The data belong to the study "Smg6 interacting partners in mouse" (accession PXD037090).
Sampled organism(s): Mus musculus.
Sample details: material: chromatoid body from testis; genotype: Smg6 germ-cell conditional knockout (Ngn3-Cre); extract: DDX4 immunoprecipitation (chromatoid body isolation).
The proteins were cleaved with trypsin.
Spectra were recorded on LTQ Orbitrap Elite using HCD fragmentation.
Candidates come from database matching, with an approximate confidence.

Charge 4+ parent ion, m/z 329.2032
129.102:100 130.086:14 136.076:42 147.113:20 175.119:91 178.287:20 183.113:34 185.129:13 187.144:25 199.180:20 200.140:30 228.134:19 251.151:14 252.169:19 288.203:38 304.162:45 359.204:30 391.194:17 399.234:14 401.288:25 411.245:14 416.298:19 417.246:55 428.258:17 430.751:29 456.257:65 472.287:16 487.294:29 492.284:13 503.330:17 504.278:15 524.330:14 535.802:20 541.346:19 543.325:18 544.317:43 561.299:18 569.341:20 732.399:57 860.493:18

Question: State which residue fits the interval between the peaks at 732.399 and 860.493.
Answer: The observed gap, 128.094, agrees with the residue mass of lysine (K), 128.095.

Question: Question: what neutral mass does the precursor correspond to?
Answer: Using (m/z − 1.00728) × 4, the mass is 1312.784 Da.

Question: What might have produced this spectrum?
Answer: LLNLKNDSLRK
Probability correct: 99%
Competing matches: none close

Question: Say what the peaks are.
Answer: y1-H2O 129.10 | y1-NH3 130.09 | y1 147.11 | a2 199.18 | y3-NH3 2+ 200.14 | y4 2+ 252.17 | y3 416.30 | y7 2+ 430.75 | y8 2+ 487.29 | y4 503.33 | y9-NH3 2+ 535.80 | y9 2+ 544.32 | y6 732.40 | y7 860.49

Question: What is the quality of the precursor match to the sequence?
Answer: Theory gives m/z 329.2029; the error is then +0.8 ppm.